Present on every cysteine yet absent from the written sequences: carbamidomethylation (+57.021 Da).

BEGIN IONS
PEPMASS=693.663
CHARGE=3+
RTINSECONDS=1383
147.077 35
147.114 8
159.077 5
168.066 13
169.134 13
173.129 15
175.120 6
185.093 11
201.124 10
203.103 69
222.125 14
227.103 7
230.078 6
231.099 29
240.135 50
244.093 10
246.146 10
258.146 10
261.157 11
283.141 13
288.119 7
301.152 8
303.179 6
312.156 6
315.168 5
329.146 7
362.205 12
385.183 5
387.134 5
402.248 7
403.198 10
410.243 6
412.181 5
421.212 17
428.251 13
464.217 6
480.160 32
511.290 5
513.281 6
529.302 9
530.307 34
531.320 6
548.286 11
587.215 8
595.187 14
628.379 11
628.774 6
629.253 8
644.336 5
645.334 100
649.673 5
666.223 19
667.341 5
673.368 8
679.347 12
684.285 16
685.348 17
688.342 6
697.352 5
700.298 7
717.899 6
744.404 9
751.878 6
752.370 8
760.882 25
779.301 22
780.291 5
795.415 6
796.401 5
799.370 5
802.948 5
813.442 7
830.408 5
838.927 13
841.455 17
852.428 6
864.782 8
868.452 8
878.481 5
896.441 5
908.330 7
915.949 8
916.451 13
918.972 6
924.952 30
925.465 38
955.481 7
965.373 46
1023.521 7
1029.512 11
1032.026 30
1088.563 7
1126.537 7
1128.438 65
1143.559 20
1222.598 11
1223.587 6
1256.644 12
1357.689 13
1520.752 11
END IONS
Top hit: TEGDGVYTLNSEKHWTNK, 0.90
Modifications: none; Calculated mass: 2077.9705 Da; Explained intensity: 33%; Cleavages seen: 14 of 17; Order not fixed by the main ion series: T1-E2, G5-V6, S11-E12
Peak identities:
y1 +K 147.114
y2 +N 261.157
y3 +T 362.205
y4 +W 548.286
y5 +H 685.348
y6 +K 813.442
y8 +SE 1029.512
y9 +N 1143.559
y10 +L 1256.644
y11 +T 1357.689
y11++ 679.347
y12 +Y 1520.752
y12++ 760.882
y14++ +GV 838.927
y15++ +D 896.441
y16++ +G 924.952
b2 +TE 231.099
b3 +G 288.119
y5-H2O 667.341
y7-NH3 925.465
y9-NH3 1126.537
y12-H2O++ 751.878
y12-NH3++ 752.370
y14-NH3++ 830.408
y16-H2O++ 915.949
a2 203.103
int. GDG 230.078
int. LNS 315.168
int. GDGV 329.146
int. GVYT 421.212
y16-H2O++ M+1 916.451

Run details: The biological source of the sample is Ursus arctos arctos. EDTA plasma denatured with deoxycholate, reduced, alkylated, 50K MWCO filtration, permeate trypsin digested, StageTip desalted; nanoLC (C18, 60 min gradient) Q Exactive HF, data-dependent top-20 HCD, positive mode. Sample details: material: blood plasma (EDTA); extract: 50K MWCO filter permeate. The enzyme used for digestion was trypsin. Fragmentation: HCD; instrument: Q Exactive HF.